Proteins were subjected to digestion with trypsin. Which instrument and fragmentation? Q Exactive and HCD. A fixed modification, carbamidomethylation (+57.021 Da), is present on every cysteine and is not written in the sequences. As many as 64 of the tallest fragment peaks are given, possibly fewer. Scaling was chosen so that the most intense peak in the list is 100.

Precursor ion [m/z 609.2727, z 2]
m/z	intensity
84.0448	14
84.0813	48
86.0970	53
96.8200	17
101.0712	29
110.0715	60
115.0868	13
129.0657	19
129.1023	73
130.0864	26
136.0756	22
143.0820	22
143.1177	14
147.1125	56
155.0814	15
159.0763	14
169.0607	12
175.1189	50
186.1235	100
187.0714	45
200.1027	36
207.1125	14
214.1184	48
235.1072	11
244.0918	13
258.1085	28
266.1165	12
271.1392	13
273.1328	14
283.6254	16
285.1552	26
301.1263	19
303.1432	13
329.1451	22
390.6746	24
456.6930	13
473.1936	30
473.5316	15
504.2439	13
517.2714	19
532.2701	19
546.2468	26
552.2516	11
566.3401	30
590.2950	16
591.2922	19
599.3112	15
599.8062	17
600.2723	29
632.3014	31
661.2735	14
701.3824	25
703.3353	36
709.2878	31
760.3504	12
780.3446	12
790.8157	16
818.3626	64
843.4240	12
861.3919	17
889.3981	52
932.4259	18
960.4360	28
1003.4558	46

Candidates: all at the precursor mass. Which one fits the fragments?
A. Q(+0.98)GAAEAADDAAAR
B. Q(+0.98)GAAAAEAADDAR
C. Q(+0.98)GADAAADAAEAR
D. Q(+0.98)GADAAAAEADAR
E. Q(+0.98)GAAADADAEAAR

E
b and y ions with a match: 8 for A, 8 for B, 7 for C, 6 for D and 10 for E.

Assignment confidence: secure, 98%
Fragment matches: y1 = 175.1189, y5 = 517.2714, y6 = 632.3014, y7 = 703.3353, y8 = 818.3626, y9 = 889.3981, y10 = 960.4360, b2 = 187.0714, b3 = 258.1085, b4 = 329.1451, b2-H2O = 169.0607, a2 = 159.0763, p-H2O(2+) = 600.2723, internal GAA = 200.1027, internal AAA = 214.1184, internal GAAA = 271.1392, imm(E-H2O) = 84.0448